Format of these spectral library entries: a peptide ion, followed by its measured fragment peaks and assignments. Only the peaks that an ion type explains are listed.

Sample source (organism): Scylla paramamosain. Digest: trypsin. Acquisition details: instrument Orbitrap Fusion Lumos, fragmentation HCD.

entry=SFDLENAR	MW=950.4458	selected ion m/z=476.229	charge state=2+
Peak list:
mass_to_charge = 112.087 int = 81 assignment = imm R-NH3
mass_to_charge = 120.081 int = 999 assignment = imm F
mass_to_charge = 158.092 int = 182 assignment = y1-NH3+
mass_to_charge = 175.119 int = 651 assignment = y1+
mass_to_charge = 207.113 int = 854 assignment = a2+
mass_to_charge = 235.108 int = 155 assignment = b2+
mass_to_charge = 360.199 int = 120 assignment = y3+
mass_to_charge = 489.241 int = 140 assignment = y4+
mass_to_charge = 602.325 int = 322 assignment = y5+
mass_to_charge = 717.352 int = 498 assignment = y6+
Assignment confidence: almost certain, 99%

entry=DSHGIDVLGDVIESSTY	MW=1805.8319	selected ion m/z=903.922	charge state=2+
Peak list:
mass_to_charge = 102.055 int = 36 assignment = imm E
mass_to_charge = 110.071 int = 146 assignment = imm H
mass_to_charge = 136.076 int = 98 assignment = imm Y
mass_to_charge = 161.092 int = 66 assignment = int. ST-CO
mass_to_charge = 171.076 int = 95 assignment = int. ST-H2O
mass_to_charge = 182.081 int = 222 assignment = y1+
mass_to_charge = 185.165 int = 50 assignment = int. VL-CO
mass_to_charge = 189.087 int = 87 assignment = int. ST
mass_to_charge = 195.087 int = 62 assignment = int. HG
mass_to_charge = 213.160 int = 39 assignment = int. VL
mass_to_charge = 215.139 int = 60 assignment = int. IE-CO
mass_to_charge = 243.134 int = 100 assignment = int. IE
mass_to_charge = 265.118 int = 110 assignment = y2-H2O+
mass_to_charge = 272.124 int = 41 assignment = int. GDV
mass_to_charge = 283.129 int = 178 assignment = y2+
mass_to_charge = 286.140 int = 138 assignment = int. GID
mass_to_charge = 322.115 int = 119 assignment = b3-H2O+
mass_to_charge = 340.125 int = 181 assignment = b3+
mass_to_charge = 379.136 int = 35 assignment = b4-H2O+
mass_to_charge = 385.208 int = 82 assignment = int. GIDV
mass_to_charge = 397.147 int = 388 assignment = b4+
mass_to_charge = 419.209 int = 41 assignment = b8++
mass_to_charge = 423.198 int = 120 assignment = int. HGID
mass_to_charge = 482.236 int = 100 assignment = a5+
mass_to_charge = 492.220 int = 33 assignment = b5-H2O+
mass_to_charge = 505.232 int = 52 assignment = b10++
mass_to_charge = 510.230 int = 269 assignment = b5+
mass_to_charge = 607.246 int = 106 assignment = b6-H2O+
mass_to_charge = 625.257 int = 623 assignment = b6+
mass_to_charge = 696.330 int = 157 assignment = a7+
mass_to_charge = 706.315 int = 83 assignment = b7-H2O+
mass_to_charge = 724.325 int = 728 assignment = b7+
mass_to_charge = 809.415 int = 52 assignment = a8+
mass_to_charge = 819.399 int = 41 assignment = b8-H2O+
mass_to_charge = 837.409 int = 257 assignment = b8+
mass_to_charge = 894.431 int = 129 assignment = b9+
mass_to_charge = 991.447 int = 68 assignment = b10-H2O+
mass_to_charge = 1009.458 int = 999 assignment = b10+
mass_to_charge = 1080.532 int = 112 assignment = a11+
mass_to_charge = 1090.517 int = 35 assignment = b11-H2O+
mass_to_charge = 1108.526 int = 371 assignment = b11+
mass_to_charge = 1221.611 int = 34 assignment = b12+
Assignment confidence: almost certain, 99%

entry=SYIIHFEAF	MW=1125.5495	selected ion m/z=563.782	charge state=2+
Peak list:
mass_to_charge = 102.055 int = 35 assignment = imm E
mass_to_charge = 110.071 int = 315 assignment = imm H
mass_to_charge = 120.081 int = 474 assignment = imm F
mass_to_charge = 136.076 int = 212 assignment = imm Y
mass_to_charge = 166.086 int = 372 assignment = y1+
mass_to_charge = 223.108 int = 999 assignment = a2+
mass_to_charge = 223.155 int = 38 assignment = int. IH-CO
mass_to_charge = 237.123 int = 73 assignment = y2+
mass_to_charge = 249.124 int = 30 assignment = int. FE-CO
mass_to_charge = 251.103 int = 180 assignment = b2+
mass_to_charge = 251.150 int = 162 assignment = int. IH
mass_to_charge = 257.140 int = 101 assignment = int. HF-CO
mass_to_charge = 277.118 int = 55 assignment = int. FE
mass_to_charge = 285.135 int = 225 assignment = int. HF
mass_to_charge = 348.155 int = 41 assignment = y3-H2O+
mass_to_charge = 364.187 int = 98 assignment = b3+
mass_to_charge = 364.234 int = 289 assignment = int. IIH
mass_to_charge = 396.167 int = 151 assignment = int. HFE-H2O
mass_to_charge = 398.219 int = 107 assignment = int. IHF
mass_to_charge = 414.177 int = 109 assignment = int. HFE
mass_to_charge = 485.214 int = 76 assignment = int. HFEA
mass_to_charge = 511.303 int = 57 assignment = int. IIHF
mass_to_charge = 527.261 int = 71 assignment = int. IHFE
mass_to_charge = 586.334 int = 42 assignment = a5+
mass_to_charge = 614.329 int = 73 assignment = b5+
mass_to_charge = 650.292 int = 67 assignment = y5+
mass_to_charge = 733.403 int = 24 assignment = a6+
mass_to_charge = 761.398 int = 50 assignment = b6+
mass_to_charge = 890.439 int = 36 assignment = b7+
Assignment confidence: almost certain, 99%

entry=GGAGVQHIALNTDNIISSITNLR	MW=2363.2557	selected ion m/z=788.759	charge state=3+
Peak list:
mass_to_charge = 110.071 int = 594 assignment = imm H
mass_to_charge = 158.092 int = 79 assignment = a3+
mass_to_charge = 173.128 int = 73 assignment = int. IS-CO
mass_to_charge = 175.119 int = 328 assignment = y1+
mass_to_charge = 183.113 int = 92 assignment = int. IS-H2O
mass_to_charge = 198.087 int = 60 assignment = int. NT-H2O
mass_to_charge = 200.139 int = 106 assignment = int. VQ-CO
mass_to_charge = 201.123 int = 106 assignment = int. IS
mass_to_charge = 215.139 int = 76 assignment = int. IT
mass_to_charge = 216.098 int = 136 assignment = int. NT
mass_to_charge = 217.082 int = 63 assignment = int. TD
mass_to_charge = 223.155 int = 103 assignment = int. HI-CO
mass_to_charge = 228.134 int = 130 assignment = int. VQ
mass_to_charge = 230.077 int = 73 assignment = int. DN
mass_to_charge = 243.109 int = 85 assignment = b4+
mass_to_charge = 251.150 int = 124 assignment = int. HI
mass_to_charge = 266.124 int = 59 assignment = int. QH
mass_to_charge = 271.177 int = 74 assignment = y2-NH3+
mass_to_charge = 288.203 int = 91 assignment = y2+
mass_to_charge = 311.171 int = 59 assignment = int. LNT-H2O
mass_to_charge = 314.183 int = 95 assignment = a5+
mass_to_charge = 329.182 int = 59 assignment = int. LNT
mass_to_charge = 331.125 int = 73 assignment = int. NTD
mass_to_charge = 342.177 int = 63 assignment = b5+
mass_to_charge = 385.220 int = 79 assignment = y3-NH3+
mass_to_charge = 402.246 int = 64 assignment = y3+
mass_to_charge = 503.294 int = 164 assignment = y4+
mass_to_charge = 579.300 int = 60 assignment = a7+
mass_to_charge = 607.294 int = 189 assignment = b7+
mass_to_charge = 616.378 int = 102 assignment = y5+
mass_to_charge = 692.384 int = 118 assignment = a8+
mass_to_charge = 703.410 int = 282 assignment = y6+
mass_to_charge = 720.379 int = 250 assignment = b8+
mass_to_charge = 772.432 int = 59 assignment = y7-H2O+
mass_to_charge = 790.441 int = 999 assignment = y7+
mass_to_charge = 791.414 int = 172 assignment = b9+
mass_to_charge = 885.516 int = 62 assignment = y8-H2O+
mass_to_charge = 903.526 int = 844 assignment = y8+
mass_to_charge = 1016.609 int = 94 assignment = y9+
mass_to_charge = 1018.543 int = 114 assignment = b11+
mass_to_charge = 1130.652 int = 70 assignment = y10+
mass_to_charge = 1348.660 int = 72 assignment = b14+
Assignment confidence: almost certain, 99%

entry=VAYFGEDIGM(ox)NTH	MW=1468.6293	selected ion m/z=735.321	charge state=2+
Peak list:
mass_to_charge = 110.071 int = 112 assignment = imm H
mass_to_charge = 120.081 int = 208 assignment = imm F
mass_to_charge = 136.076 int = 999 assignment = imm Y
mass_to_charge = 143.118 int = 125 assignment = a2+
mass_to_charge = 156.077 int = 219 assignment = y1+
mass_to_charge = 171.113 int = 160 assignment = b2+
mass_to_charge = 177.102 int = 17 assignment = int. FG-CO
mass_to_charge = 187.071 int = 30 assignment = int. GE
mass_to_charge = 205.064 int = 22 assignment = int. GM(ox)
mass_to_charge = 205.097 int = 47 assignment = int. FG
mass_to_charge = 207.113 int = 70 assignment = int. AY-CO
mass_to_charge = 216.098 int = 26 assignment = int. NT
mass_to_charge = 235.108 int = 36 assignment = int. AY
mass_to_charge = 239.114 int = 49 assignment = y2-H2O+
mass_to_charge = 245.077 int = 20 assignment = int. ED
mass_to_charge = 257.125 int = 100 assignment = y2+
mass_to_charge = 262.086 int = 17 assignment = int. M(ox)N
mass_to_charge = 283.144 int = 215 assignment = int. YF-CO
mass_to_charge = 286.140 int = 24 assignment = int. DIG
mass_to_charge = 302.099 int = 71 assignment = int. GED
mass_to_charge = 311.139 int = 49 assignment = int. YF
mass_to_charge = 319.107 int = 22 assignment = int. GM(ox)N
mass_to_charge = 334.140 int = 32 assignment = int. FGE
mass_to_charge = 334.176 int = 52 assignment = b3+
mass_to_charge = 353.157 int = 26 assignment = y3-H2O+
mass_to_charge = 354.141 int = 32 assignment = y3-NH3+
mass_to_charge = 368.161 int = 24 assignment = int. YFG
mass_to_charge = 371.168 int = 94 assignment = y3+
mass_to_charge = 415.182 int = 15 assignment = int. GEDI
mass_to_charge = 420.155 int = 26 assignment = int. GM(ox)NT
mass_to_charge = 449.167 int = 71 assignment = int. FGED
mass_to_charge = 454.205 int = 39 assignment = y4-CH4SO+
mass_to_charge = 511.226 int = 139 assignment = y5-CH4SO+
mass_to_charge = 518.203 int = 24 assignment = y4+
mass_to_charge = 557.213 int = 20 assignment = y5-H2O+
mass_to_charge = 575.224 int = 112 assignment = y5+
mass_to_charge = 624.310 int = 73 assignment = y6-CH4SO+
mass_to_charge = 688.308 int = 44 assignment = y6+
mass_to_charge = 739.337 int = 50 assignment = y7-CH4SO+
mass_to_charge = 803.335 int = 33 assignment = y7+
mass_to_charge = 868.380 int = 17 assignment = y8-CH4SO+
mass_to_charge = 925.401 int = 103 assignment = y9-CH4SO+
mass_to_charge = 989.399 int = 55 assignment = y9+
mass_to_charge = 1072.470 int = 48 assignment = y10-CH4SO+
mass_to_charge = 1136.468 int = 15 assignment = y10+
Assignment confidence: almost certain, 99%